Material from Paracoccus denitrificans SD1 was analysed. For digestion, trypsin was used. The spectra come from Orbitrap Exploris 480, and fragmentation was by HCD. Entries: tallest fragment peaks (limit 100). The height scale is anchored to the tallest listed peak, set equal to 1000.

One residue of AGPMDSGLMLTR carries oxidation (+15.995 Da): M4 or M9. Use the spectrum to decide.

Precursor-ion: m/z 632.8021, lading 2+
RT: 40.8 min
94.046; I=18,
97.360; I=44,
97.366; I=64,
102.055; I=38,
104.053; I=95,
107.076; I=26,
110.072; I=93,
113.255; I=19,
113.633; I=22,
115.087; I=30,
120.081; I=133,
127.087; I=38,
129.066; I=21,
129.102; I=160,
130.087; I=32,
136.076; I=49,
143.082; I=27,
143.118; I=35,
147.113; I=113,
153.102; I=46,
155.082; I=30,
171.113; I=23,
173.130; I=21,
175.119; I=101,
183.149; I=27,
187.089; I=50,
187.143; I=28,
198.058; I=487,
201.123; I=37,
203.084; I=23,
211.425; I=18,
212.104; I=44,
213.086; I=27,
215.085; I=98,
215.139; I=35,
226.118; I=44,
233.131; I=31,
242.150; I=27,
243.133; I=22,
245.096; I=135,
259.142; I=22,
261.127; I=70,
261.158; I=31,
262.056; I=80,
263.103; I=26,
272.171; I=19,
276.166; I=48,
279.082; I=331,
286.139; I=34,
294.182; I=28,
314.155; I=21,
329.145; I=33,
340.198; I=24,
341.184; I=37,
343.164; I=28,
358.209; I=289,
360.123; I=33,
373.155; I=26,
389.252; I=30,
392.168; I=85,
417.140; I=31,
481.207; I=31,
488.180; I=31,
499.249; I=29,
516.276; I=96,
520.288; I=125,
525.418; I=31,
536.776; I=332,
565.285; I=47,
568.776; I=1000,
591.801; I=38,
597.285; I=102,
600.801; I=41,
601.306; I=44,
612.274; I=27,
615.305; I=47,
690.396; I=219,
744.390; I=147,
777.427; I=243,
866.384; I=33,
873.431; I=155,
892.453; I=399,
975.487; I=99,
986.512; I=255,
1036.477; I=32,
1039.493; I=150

The peptide is AGPM(ox)DSGLMLTR; the site is M4. Compatible with y6 at 690.396, y7 at 777.427 and y8 at 892.453: M4. Not compatible: M9.

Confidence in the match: confident
Fragment matches: 175.12 -> y1 +R | 276.17 -> y2 +T | 389.25 -> y3 +L | 520.29 -> y4 +M | 690.40 -> y6 +GL | 777.43 -> y7 +S | 892.45 -> y8 +D | 1039.49 -> y9 +M(ox) | 568.78 -> y10²⁺ +P | 597.29 -> y11²⁺ +G | 129.07 -> b2 +AG | 226.12 -> b3 +P | 373.16 -> b4 +M(ox) | 488.18 -> b5 +D | 259.14 -> y2-NH3 | 975.49 -> y9-CH4SO | 536.78 -> y10-CH4SO²⁺ | 565.29 -> y11-CH4SO²⁺ | 600.80 -> prec-CH4SO²⁺ | 360.12 -> int(PM(ox)D) | 417.14 -> int(GPM(ox)D) | 104.05 -> imm(M) | 601.31 -> prec-CH4SO²⁺ M+1